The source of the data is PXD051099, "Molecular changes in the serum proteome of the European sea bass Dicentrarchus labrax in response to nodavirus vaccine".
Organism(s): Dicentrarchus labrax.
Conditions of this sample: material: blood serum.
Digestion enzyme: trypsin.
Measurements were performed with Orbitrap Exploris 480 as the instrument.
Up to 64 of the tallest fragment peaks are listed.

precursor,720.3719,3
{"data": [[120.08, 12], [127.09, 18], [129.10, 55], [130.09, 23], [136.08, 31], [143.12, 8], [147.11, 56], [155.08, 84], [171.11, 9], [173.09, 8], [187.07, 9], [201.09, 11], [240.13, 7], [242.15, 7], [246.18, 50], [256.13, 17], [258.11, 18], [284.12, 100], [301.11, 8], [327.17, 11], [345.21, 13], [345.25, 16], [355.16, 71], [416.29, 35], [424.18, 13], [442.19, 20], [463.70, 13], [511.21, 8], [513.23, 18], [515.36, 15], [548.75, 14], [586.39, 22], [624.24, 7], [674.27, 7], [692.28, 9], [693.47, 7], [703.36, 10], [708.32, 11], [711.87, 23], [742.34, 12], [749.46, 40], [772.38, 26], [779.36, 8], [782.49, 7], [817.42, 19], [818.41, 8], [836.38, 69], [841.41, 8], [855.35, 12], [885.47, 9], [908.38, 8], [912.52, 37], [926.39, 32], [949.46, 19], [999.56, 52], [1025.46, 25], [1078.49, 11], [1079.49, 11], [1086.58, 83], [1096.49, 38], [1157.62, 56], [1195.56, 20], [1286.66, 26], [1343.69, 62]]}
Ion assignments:
- y1 +K, 147.11
- y3 +PT, 345.21
- y6 +TM[Oxidation]D, 708.32
- y7 +A, 779.36
- y8 +G, 836.38
- y9 +I, 949.46
- y1-18, 129.10
- y1-17, 130.09
- y9-64, 885.47
- y15-18^2, 772.38
- b2-17, 240.13
- b2-18^2, 120.08
Proposed sequence: QKILDALQGNEIGATM[Oxidation]DPTK
Match probability: 90%
Mods: oxidation on M16 | Theoretical neutral mass: 2158.0940 Da | Intensity explained: 20% | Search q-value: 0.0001 | Taxon: Dicentrarchus labrax | Precursor neutral mass: 2158.094 Da